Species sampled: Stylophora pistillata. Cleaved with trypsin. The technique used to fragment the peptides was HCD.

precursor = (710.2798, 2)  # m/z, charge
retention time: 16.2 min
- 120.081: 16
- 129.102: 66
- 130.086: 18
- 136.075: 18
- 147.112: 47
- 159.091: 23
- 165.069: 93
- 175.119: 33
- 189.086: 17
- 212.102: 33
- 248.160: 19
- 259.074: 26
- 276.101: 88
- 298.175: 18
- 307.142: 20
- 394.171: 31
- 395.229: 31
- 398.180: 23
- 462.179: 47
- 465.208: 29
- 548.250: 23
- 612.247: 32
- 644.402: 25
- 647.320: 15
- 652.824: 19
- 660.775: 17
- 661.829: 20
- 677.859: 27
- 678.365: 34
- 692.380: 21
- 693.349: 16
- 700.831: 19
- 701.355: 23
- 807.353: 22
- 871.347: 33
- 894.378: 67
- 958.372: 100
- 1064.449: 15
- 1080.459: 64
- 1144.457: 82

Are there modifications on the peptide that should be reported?
Yes, report oxidation on M1, carbamidomethylation on C5, oxidation on M7 and carbamidomethylation on C10.

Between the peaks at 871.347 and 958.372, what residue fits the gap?
That is a gap of 87.025, so it matches serine (S) (residue mass 87.032).

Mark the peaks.
y1: 147.112
y2: 307.142
y3: 394.171
y4: 465.208
y5: 612.247
y7: 871.347
y8: 958.372
y9: 1144.457
b2: 276.101
b3: 462.179
y1-H2O: 129.102
y1-NH3: 130.086
y5-CH4SO: 548.250
y6-CH4SO: 647.320
y8-CH4SO: 894.378
y9-CH4SO: 1080.459
b2-CH4SO: 212.102
b2-NH3: 259.074
b3-CH4SO: 398.180
imm W: 159.091

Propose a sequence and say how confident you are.
M(ox)QWSC(cam)VM(ox)ASC(cam)K (very high)

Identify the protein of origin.
Transferrin-like domain-containing protein (M1RYK5), residues 93 to 103 (shared; other genes: 1).

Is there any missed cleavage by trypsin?
No missed sites.